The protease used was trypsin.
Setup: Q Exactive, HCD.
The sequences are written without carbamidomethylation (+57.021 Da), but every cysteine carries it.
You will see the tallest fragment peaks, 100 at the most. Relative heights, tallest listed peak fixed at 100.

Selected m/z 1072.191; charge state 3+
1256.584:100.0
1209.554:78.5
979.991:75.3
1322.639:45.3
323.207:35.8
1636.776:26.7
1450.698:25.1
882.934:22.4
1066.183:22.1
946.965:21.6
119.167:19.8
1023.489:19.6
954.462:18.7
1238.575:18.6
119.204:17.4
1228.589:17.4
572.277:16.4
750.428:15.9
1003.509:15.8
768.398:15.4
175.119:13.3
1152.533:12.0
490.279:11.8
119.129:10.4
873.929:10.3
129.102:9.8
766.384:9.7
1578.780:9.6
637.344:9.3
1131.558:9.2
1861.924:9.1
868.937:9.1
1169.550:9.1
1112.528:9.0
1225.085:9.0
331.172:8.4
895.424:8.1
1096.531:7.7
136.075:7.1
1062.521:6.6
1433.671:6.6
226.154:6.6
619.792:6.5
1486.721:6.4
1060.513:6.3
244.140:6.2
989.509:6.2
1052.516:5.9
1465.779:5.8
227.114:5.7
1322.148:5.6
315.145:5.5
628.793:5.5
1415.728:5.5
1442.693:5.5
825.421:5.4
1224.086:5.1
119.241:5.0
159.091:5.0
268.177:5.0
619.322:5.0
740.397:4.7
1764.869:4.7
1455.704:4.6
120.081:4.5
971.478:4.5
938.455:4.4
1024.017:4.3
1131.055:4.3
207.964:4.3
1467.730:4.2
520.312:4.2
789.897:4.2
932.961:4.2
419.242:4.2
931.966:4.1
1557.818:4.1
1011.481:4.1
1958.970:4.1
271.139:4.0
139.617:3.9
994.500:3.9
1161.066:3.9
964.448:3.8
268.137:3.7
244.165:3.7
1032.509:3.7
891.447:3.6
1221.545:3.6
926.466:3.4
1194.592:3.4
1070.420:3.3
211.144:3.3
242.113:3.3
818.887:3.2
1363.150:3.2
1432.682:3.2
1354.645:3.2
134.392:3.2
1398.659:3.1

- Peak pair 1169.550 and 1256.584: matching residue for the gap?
  A difference of 87.034 is observed; it matches serine (S), residue mass 87.032.

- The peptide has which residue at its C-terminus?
  Residue: arginine (R).

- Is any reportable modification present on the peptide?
  None.

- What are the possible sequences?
  SRSPGSPVGEGTGSPPKWQIGEQEFEALMR
Assignment confidence: 0.99

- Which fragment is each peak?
  175.119 is y1 | 419.242 is y3 | 490.279 is y4 | 619.322 is y5 | 766.384 is y6 | 895.424 is y7 | 1023.489 is y8 | 1152.533 is y9 | 1209.554 is y10 | 1322.639 is y11 | 1636.776 is y13 | 818.887 is y13^2 | 1861.924 is y15 | 1958.970 is y16 | 979.991 is y16^2 | 1131.055 is y20^2 | 1224.086 is y22^2 | 1322.148 is y24^2 | 1442.693 is y27^2 | 244.140 is b2 | 331.172 is b3 | 572.277 is b6 | 768.398 is b8 | 825.421 is b9 | 954.462 is b10 | 1011.481 is b11 | 1112.528 is b12 | 1169.550 is b13 | 1256.584 is b14 | 628.793 is b14^2 | 1450.698 is b16 | 1578.780 is b17 | 789.897 is b17^2 | 1764.869 is b18 | 882.934 is b18^2 | 946.965 is b19^2 | 1003.509 is b20^2 | 1096.531 is b22^2 | 1225.085 is b24^2 | 1363.150 is b26^2 | 1398.659 is b27^2 | 971.478 is y16-17^2 | 227.114 is b2-17 | 1238.575 is b14-18 | 619.792 is b14-18^2 | 1432.682 is b16-18 | 1433.671 is b16-17 | 873.929 is b18-18^2 | 938.455 is b19-17^2 | 994.500 is b20-18^2 | 1354.645 is b26-17^2 | 926.466 is a10 | 1228.589 is a14 | 1066.183 is parent-18^3 | 226.154 is int(PK) | 242.113 is int(SPG) | 315.145 is int(WQ) | 323.207 is int(PPK) | 637.344 is int(PPKWQ) | 750.428 is int(PPKWQI) | 120.081 is immonium F | 159.091 is immonium W | 1131.558 is y20^2 iso1